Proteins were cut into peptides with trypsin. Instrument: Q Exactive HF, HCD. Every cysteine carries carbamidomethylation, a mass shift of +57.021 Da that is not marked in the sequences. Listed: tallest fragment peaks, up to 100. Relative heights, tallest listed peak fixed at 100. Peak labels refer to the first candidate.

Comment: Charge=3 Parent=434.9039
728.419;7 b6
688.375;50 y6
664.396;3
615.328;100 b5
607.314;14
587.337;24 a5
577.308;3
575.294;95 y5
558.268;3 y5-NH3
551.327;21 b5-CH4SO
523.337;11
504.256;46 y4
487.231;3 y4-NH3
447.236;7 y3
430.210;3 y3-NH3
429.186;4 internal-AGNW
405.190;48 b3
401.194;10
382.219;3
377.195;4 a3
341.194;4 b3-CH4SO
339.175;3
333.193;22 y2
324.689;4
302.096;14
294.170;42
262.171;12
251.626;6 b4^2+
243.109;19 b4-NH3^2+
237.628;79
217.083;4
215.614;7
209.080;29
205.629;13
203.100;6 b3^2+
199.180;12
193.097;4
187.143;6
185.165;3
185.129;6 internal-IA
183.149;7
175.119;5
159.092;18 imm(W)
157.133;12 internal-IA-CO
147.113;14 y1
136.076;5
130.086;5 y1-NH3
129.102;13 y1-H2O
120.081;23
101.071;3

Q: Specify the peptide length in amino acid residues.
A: 11 residues in total.

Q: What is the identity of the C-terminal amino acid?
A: The residue is lysine (K).

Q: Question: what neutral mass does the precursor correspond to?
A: 1301.690 Da. Working: subtract the proton mass 1.00728 from the m/z, then multiply by 3.

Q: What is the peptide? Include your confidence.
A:
1. M(ox)RTPIIAGNWK | 99%

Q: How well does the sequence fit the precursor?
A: Calculated m/z: 434.9044; error: -1.2 ppm.

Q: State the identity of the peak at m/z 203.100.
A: The peak at m/z 203.100 is b3^2+: the first 3 residues (MRT), charge 2+.

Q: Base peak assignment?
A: That's b5 at m/z 615.328, in other words the first 5 residues (MRTPI), charge 1+.